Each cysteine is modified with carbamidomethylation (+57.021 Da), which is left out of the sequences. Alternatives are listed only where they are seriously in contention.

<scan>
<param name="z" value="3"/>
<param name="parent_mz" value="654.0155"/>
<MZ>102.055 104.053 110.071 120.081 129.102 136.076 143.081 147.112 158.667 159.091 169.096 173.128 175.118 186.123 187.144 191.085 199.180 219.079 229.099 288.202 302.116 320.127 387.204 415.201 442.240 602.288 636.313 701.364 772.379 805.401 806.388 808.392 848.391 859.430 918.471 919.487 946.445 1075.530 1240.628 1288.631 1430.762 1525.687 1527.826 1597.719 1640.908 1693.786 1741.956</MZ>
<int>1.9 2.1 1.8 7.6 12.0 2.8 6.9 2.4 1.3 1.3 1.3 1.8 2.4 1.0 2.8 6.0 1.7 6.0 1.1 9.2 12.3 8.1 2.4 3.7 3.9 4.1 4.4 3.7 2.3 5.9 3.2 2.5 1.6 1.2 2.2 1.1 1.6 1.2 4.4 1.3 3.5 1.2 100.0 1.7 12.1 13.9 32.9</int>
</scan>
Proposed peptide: SMTLPSYRPAPLVSGDLR (0.90)
Mods: none
Molecular formula: C86H142N24O26S
Calculated monoisotopic mass: 1959.0248 Da
Share of listed intensity explained: 67%
Bond coverage: 6 of 17
Protein match: Rab11 family-interacting protein 1 (RAB11FIP1, Q6WKZ4)
Protein positions: 392-409
Precursor neutral mass: 1959.025 Da
Order taken from the database: S1-M2, S6-D16
Peak identities: 175.12 y1 +R | 288.20 y2 +L | 1430.76 y13 | 1527.83 y14 +P | 1640.91 y15 +L | 1741.96 y16 +T | 219.08 b2 +SM | 320.13 b3 +T | 442.24 y4-H2O | 302.12 b3-H2O | 415.20 b4-H2O | 191.09 a2 | 169.10 int PA | 104.05 imm. M | 136.08 imm. Y

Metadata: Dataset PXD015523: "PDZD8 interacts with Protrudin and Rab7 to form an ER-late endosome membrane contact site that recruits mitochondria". organism=Homo sapiens. Sample conditions: strain: HCT116; material: cells; treatment: DSP crosslinking; extract: immunoprecipitation, on-bead tryptic digest. Enzymatic digestion was performed using trypsin. Acquired on Q Exactive Plus. Where isotope peaks gave a fragment's charge, it was converted to its singly charged m/z.